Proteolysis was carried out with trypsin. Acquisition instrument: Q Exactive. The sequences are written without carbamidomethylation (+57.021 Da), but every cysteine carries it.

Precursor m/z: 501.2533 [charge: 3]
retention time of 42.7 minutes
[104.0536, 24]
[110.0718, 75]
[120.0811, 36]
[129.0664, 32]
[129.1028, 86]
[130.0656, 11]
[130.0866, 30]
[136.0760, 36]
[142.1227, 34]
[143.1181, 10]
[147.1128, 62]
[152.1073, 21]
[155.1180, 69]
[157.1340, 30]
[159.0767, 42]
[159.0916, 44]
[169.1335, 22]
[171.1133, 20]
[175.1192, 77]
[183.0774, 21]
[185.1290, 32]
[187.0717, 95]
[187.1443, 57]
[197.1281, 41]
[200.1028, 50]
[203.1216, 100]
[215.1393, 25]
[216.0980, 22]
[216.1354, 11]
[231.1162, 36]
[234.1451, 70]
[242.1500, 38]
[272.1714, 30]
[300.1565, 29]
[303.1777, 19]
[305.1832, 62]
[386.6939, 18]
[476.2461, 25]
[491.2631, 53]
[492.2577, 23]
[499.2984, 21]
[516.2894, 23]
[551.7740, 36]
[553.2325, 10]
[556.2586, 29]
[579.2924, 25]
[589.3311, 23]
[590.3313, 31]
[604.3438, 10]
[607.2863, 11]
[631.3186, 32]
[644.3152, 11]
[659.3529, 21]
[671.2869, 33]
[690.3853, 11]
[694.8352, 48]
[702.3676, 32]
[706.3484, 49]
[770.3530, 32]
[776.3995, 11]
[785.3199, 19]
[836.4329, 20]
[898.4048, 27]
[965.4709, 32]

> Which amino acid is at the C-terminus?
K, lysine.

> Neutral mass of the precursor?
Using (m/z − 1.00728) × 3, the mass is 1500.738 Da.

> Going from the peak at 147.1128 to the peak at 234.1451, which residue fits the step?
That is a gap of 87.0323, so it matches serine (S) (residue mass 87.0320).

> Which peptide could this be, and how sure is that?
{"LTNAHETMIWASK": "99%"}

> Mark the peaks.
- y(1)-H2O, 129.1028
- imm H, 110.0718
- y(2), 234.1451
- y(1), 147.1128
- y(3), 305.1832
- a(2), 187.1443
- y(4), 491.2631
- y(12)^2, 694.8352
- imm W, 159.0916
- b(2)-H2O, 197.1281
- y(9)^2, 551.7740
- y(8), 965.4709
- y(1)-NH3, 130.0866
- b(8), 898.4048
- b(2), 215.1393
- imm M, 104.0536
- y(7), 836.4329
- y(11)^2, 644.3152
- y(2)-H2O, 216.1354
- y(5), 604.3438

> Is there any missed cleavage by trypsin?
The peptide contains none.

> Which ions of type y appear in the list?
y1, y2, y3, y4, y5, y7, y8, y9, y11 and y12.

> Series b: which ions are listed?
b2 and b8.